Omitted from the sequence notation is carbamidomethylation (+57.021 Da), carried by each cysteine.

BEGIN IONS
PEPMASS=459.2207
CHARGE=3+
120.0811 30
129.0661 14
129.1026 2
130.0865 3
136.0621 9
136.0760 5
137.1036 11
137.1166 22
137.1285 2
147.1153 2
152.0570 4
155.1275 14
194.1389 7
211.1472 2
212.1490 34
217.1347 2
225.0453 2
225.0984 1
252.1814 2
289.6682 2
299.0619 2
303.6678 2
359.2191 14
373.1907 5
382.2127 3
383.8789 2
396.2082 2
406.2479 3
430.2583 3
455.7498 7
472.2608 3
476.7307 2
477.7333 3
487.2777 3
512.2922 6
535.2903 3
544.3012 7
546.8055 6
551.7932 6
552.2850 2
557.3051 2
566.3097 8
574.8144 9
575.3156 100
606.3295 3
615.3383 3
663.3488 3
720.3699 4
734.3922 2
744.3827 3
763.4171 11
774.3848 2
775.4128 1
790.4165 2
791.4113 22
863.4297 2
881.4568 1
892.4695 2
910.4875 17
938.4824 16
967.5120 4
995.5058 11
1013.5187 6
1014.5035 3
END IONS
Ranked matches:
#1 GAGS(+79.97)IR(+10.01)EAGGAFGK(+8.01), 99%
PTMs: phosphorylation on S4, a heavy SILAC label on R6 and a heavy SILAC label on K14 | Matched intensity: 65% | Cleavages seen: 11 of 13 | Source protein: ATPase inhibitor, mitochondrial (ATP5IF1, Q9UII2) | Residues: 36-49 | Order taken from the database: G1-A2, G3-S4
Fragment assignments: 155.1275 y1; 212.1490 y2; 359.2191 y3; 430.2583 y4; 487.2777 y5; 544.3012 y6; 615.3383 y7; 744.3827 y8; 910.4875 y9; 455.7498 y9 2+; 512.2922 y10 2+; 129.0661 b2; 137.1166 y1-H2O; 194.1389 y2-H2O; 546.8055 y11-H3PO4 2+; 575.3156 y12-H3PO4 2+; 663.3488 b7-H3PO4; 734.3922 b8-H3PO4; 791.4113 b9-H3PO4; 396.2082 b9-H3PO4 2+; 120.0811 imm(F)

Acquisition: The sample was sourced from Homo sapiens. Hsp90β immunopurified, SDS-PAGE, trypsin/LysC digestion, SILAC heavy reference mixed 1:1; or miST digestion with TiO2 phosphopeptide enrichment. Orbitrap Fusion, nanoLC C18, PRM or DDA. Recorded on Orbitrap Fusion.